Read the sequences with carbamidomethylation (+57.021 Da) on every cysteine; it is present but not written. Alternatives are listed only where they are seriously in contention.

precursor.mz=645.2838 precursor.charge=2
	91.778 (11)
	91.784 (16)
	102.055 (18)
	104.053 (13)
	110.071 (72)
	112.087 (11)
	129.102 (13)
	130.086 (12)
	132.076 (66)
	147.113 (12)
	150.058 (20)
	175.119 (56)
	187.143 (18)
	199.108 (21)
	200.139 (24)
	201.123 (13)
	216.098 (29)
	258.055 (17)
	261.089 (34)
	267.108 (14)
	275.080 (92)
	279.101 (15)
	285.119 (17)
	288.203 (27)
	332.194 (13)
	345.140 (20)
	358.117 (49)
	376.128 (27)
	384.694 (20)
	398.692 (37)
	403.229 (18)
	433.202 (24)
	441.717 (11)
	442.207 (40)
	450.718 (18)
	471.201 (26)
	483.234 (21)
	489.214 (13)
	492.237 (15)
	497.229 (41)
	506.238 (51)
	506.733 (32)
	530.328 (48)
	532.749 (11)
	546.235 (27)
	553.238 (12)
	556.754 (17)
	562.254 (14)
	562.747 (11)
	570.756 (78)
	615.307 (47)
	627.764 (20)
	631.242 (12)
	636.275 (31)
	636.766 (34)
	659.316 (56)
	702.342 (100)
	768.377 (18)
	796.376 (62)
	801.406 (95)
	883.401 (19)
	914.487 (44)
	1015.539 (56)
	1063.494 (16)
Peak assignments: 102.055 -> imm. E; 104.053 -> imm. M; 110.071 -> imm. H; 112.087 -> imm. R-NH3; 150.058 -> y1; 261.089 -> y2-H2O; 279.101 -> y2; 345.140 -> internal SQE; 398.692 -> b6²⁺; 433.202 -> b7-H2O²⁺; 442.207 -> b7²⁺; 497.229 -> b8-H2O²⁺; 506.238 -> b8²⁺; 546.235 -> b4; 562.254 -> b9-NH3²⁺; 570.756 -> b9²⁺; 631.242 -> y5; 636.275 -> p-H2O²⁺; 636.766 -> p-NH3²⁺; 659.316 -> b5; 768.377 -> a6; 796.376 -> b6; 883.401 -> b7
Best candidate: RMEELHSQEM
Estimated confidence: secure, 99%
Elemental formula: C51H84N16O19S2 | Theoretical neutral mass: 1288.5540 Da | Mass error: -0.7 ppm | Intensity explained: 38% | Source protein: Splicing factor, proline- and glutamine-rich (Sfpq, Q8VIJ6) | Residues: 540-549 | Cleavage: one end was not made by the enzyme | Order not fixed by the main ion series: R1-E4

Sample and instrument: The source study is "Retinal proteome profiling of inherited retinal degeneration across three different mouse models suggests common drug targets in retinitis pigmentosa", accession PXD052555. Source organism: Mus musculus. Experimental condition: material: retina; genotype: Pde6b rd10 homozygous; health: retinitis pigmentosa model; time: postnatal day 38; setting: dark rearing to postnatal day 28, then cyclic light rearing for 9 days; sex: male. Proteolysis: trypsin. Fragmentation: HCD; instrument: Q Exactive.